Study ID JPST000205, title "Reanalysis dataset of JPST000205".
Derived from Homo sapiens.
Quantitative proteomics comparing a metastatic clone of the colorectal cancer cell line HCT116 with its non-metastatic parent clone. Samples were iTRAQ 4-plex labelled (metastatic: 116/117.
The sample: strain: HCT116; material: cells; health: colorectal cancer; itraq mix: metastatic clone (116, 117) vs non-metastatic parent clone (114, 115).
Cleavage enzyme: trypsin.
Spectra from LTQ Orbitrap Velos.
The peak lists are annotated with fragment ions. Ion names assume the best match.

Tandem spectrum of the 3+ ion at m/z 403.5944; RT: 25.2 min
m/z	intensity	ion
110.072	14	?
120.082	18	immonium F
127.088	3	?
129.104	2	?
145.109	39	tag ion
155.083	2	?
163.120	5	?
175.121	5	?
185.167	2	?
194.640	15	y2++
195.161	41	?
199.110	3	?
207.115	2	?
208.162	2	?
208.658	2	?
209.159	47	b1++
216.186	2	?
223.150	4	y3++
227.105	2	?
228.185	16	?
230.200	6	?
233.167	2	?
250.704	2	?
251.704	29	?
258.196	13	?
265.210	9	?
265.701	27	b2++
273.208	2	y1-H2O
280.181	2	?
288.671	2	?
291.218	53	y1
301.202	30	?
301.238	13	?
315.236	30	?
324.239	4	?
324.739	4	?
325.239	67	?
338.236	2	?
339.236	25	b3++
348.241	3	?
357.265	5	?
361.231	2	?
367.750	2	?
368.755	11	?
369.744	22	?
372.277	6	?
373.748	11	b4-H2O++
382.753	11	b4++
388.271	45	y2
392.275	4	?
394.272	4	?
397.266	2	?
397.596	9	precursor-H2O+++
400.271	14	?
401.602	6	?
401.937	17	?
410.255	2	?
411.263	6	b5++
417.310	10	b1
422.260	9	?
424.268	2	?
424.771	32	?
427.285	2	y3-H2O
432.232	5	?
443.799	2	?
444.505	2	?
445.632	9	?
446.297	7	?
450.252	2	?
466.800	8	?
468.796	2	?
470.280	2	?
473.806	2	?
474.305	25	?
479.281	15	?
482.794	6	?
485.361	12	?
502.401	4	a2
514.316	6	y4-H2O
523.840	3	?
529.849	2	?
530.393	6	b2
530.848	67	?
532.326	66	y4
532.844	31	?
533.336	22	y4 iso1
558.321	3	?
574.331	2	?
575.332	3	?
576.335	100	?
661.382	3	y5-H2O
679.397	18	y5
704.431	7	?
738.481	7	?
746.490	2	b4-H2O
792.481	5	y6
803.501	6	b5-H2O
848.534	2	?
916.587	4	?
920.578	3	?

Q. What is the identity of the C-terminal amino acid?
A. K, lysine.

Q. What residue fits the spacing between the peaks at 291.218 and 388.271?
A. They sit 97.053 apart, and that matches proline (P) (residue mass 97.053).

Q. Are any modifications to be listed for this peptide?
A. Yes (an iTRAQ 4-plex tag on the N-terminus, an iTRAQ 4-plex tag on K1 and an iTRAQ 4-plex tag on K7).

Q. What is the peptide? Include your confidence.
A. [iTRAQ4plex]-K[iTRAQ4plex]IFSGPK[iTRAQ4plex] [85%]; else [iTRAQ4plex]-K[iTRAQ4plex]LFSGPK[iTRAQ4plex] [15%]